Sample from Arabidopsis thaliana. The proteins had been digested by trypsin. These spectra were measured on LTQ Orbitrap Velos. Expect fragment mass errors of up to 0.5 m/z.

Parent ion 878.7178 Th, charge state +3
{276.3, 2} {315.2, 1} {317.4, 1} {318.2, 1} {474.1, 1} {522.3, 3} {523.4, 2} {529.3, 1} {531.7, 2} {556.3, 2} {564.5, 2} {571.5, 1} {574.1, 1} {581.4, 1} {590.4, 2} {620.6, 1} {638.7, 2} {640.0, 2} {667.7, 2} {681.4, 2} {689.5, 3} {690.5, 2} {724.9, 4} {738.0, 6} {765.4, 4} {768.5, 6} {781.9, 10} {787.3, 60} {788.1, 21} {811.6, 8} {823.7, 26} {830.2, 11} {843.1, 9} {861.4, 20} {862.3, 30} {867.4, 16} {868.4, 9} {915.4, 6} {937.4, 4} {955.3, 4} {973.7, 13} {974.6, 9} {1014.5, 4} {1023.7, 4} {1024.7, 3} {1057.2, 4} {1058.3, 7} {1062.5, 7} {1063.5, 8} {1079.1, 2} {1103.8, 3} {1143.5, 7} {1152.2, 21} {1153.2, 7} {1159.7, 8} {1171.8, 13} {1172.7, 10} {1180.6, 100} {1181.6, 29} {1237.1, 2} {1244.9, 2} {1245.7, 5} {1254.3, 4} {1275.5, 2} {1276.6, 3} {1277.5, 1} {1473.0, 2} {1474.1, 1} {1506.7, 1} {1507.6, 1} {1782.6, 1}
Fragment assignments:
y6	522.3
y10^2	531.7
b6	689.5
y8	765.4
b14^2 or y22^3	787.3
b23^3 or y23^3	830.2
y18^2	973.7
b9	1014.5
b18^2	1057.2
y10	1062.5
y11-H2O	1143.5
b23^2	1244.9
y12	1275.5
y14	1506.7
Peptide matches: {"FKGPC[+57.0215]VSTHNC[+57.0215]ANVC[+57.0215]HNEGFGGGK": "confident, 99%"}
Elemental formula: C109H164N36O35S3
Intensity explained: 21%
Bonds covered: 8 of 23
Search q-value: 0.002
Protein: Defensin-like protein 1 (PDF2.3, Q9ZUL7)
Residues: 40-63
Organism: Arabidopsis thaliana
Observed mass: 2633.132 Da